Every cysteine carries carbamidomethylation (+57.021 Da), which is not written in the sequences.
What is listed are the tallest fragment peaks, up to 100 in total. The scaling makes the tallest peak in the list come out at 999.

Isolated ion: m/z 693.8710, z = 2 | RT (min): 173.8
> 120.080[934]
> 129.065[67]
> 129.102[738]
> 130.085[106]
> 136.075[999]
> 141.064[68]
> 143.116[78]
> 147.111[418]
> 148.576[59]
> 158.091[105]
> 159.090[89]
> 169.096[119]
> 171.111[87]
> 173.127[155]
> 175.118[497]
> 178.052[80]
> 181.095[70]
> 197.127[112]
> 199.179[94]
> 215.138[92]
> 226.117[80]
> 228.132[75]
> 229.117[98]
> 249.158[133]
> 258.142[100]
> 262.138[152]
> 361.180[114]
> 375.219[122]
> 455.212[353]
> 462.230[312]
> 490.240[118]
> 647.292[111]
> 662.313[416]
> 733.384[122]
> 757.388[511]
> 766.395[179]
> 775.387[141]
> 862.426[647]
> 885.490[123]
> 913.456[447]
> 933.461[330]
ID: RAFDLYFVLDK
How sure: secure, 99%
Alternative assignments: -
Modifications: none
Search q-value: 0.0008
Measured neutral mass: 1385.727 Da
Peak assignments: 136.075 (imm. Y), 120.080 (imm. F), 129.102 (y1-H2O), 913.456 (b7), 147.111 (y1), 766.395 (b6), 262.138 (y2), 375.219 (b3), 490.240 (b4), 130.085 (y1-NH3)

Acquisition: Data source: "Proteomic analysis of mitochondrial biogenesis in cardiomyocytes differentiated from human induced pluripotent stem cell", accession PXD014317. Organisms in this study: Homo sapiens and Mus musculus. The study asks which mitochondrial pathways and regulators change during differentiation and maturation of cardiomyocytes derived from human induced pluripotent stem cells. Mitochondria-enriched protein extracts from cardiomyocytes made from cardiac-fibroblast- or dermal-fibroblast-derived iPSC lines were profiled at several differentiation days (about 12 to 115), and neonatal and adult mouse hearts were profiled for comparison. The sample: material: iPSC-derived cardiomyocytes; time: day 115 of differentiation; extract: mitochondria-enriched protein extract. Digested with trypsin. MS used: Q Exactive.